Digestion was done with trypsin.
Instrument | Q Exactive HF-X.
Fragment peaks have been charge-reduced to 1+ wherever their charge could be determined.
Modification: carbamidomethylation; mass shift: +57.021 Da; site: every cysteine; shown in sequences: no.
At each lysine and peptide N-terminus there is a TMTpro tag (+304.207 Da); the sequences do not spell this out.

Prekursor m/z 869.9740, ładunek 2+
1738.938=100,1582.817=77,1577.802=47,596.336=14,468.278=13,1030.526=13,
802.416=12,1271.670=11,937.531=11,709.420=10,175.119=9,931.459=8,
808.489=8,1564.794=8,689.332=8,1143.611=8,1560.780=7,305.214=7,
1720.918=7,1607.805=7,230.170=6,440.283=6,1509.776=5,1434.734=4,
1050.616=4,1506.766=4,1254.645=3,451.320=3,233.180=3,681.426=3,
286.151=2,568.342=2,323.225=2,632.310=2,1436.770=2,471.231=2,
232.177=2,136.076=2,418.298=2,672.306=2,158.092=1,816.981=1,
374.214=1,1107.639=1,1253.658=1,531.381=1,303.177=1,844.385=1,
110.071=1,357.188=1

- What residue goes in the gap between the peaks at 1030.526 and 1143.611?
  The difference is 113.085, which corresponds to leucine or isoleucine (L/I), residue mass 113.084.

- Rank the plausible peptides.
  YQIVEIGGSNAQR
P(correct): 99%

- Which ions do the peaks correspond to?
  136.076,imm(Y)
158.092,y1-NH3
175.119,y1
286.151,y2-NH3
303.177,y2
305.214,cleaved tag
357.188,y3-NH3
374.214,y3
440.283,a1
468.278,b1
471.231,y4-NH3
568.342,a2
596.336,b2
632.310,y6
672.306,y7-NH3
681.426,a3
689.332,y7
709.420,b3
802.416,y8
808.489,b4
931.459,y9
937.531,b5
1030.526,y10
1050.616,b6
1107.639,b7
1143.611,y11
1253.658,y12-H2O
1254.645,y12-NH3
1271.670,y12
1436.770,b11
1738.938,precursor

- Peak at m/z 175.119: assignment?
  m/z 175.119 is assigned as y1, that is, the last residue (R), charge 1+.